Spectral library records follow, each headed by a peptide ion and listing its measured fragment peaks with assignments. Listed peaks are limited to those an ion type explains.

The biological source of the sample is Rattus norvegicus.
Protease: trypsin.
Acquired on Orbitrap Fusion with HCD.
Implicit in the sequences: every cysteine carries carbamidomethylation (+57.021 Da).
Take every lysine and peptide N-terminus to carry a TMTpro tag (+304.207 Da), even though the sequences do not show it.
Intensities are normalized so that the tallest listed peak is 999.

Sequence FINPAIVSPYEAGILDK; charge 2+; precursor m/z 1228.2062
169.097 72 int PA
212.103 43 int NP
233.128 38 int PY-CO
261.123 32 int PY
282.181 68 int PAI
283.140 54 int NPA
305.214 323 cleaved tag
381.250 26 int PAIV
390.166 68 int PYE
396.224 72 int INPA
424.288 384 a1
451.320 631 y1
452.283 999 b1
461.203 31 int PYEA
468.282 29 int PAIVS
477.198 41 int SPYE
518.224 34 int PYEAG
537.372 105 a2
565.367 467 b2
566.347 226 y2
631.308 44 int PYEAGI
651.415 114 a3
679.410 692 b3
776.463 98 b4
792.515 57 y4
819.506 116 a5
830.473 47 b5-NH3
847.500 406 b5
849.536 145 y5
920.573 121 y6
932.589 94 a6
960.584 250 b6
1049.616 51 y7
1059.652 122 b7
1060.654 128 b7 iso1
1146.685 57 b8
1147.687 63 b8 iso1
1309.733 125 y9
1310.734 163 y9 iso1
1396.765 79 y10
1397.768 100 y10 iso1
1495.834 42 y11
1496.835 50 y11 iso1
Probability correct: 99%

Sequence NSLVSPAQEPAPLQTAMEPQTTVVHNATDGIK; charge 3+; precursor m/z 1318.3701
169.097 90 int PA
183.149 132 int PL-CO
211.144 98 int PL
212.103 53 int QT-H2O
226.119 126 int PQ
230.113 66 int QT
252.109 53 int HN
258.108 66 int QE
297.156 136 int PAQ
305.214 91 cleaved tag
327.166 111 int PQT
339.203 395 int PLQ
379.234 66 int PAPL
384.188 74 int SPAQ
419.257 236 b1
426.198 173 int PAQE
440.250 121 int PLQT
451.320 535 y1
488.279 56 b2-H2O
506.289 322 b2
511.287 85 int PLQTA
527.282 54 int PQTTV
564.404 57 y2
580.323 108 y8^2
591.378 180 a3
594.288 78 int PAQEPA
601.362 72 b3-H2O
608.340 74 int PAPLQT
619.373 733 b3
621.425 601 y3
642.328 53 int PLQTAM
690.447 111 a4
718.442 999 b4
736.452 121 y4
777.478 51 a5
787.463 128 b5-H2O
805.474 913 b5
837.500 126 y5
892.994 208 y14^2
908.536 184 y6
973.563 175 b7
1022.579 240 y7
1101.622 166 b8
1159.638 307 y8
1230.664 369 b9
1258.705 143 y9
1398.753 167 b11
1784.979 77 y14
Probability correct: 99%

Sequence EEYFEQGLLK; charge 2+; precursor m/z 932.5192
120.081 52 imm. F
136.076 29 imm. Y
258.108 29 int EQ
277.118 41 int FE
299.171 31 int QGL
305.214 346 cleaved tag
406.262 150 a1
434.257 531 b1
440.181 29 int EYF
451.320 999 y1
462.198 23 int FEQG
535.305 141 a2
563.299 558 b2
564.404 493 y2
677.487 139 y3
698.368 179 a3
726.363 547 b3
734.509 420 y4
845.436 166 a4
845.542 92 y5-NH3
862.568 178 y5
873.431 374 b4
923.514 47 prec-H2O^2
924.013 66 prec-NH3^2
973.602 34 y6-H2O
974.478 83 a5
991.610 181 y6
1002.473 391 b5
1102.535 67 a6
1130.532 276 b6
1138.678 109 y7
1187.554 336 b7
1272.642 98 a8
1300.638 240 b8
1301.741 62 y8
1413.722 93 b9
1430.787 41 y9
Probability correct: 99%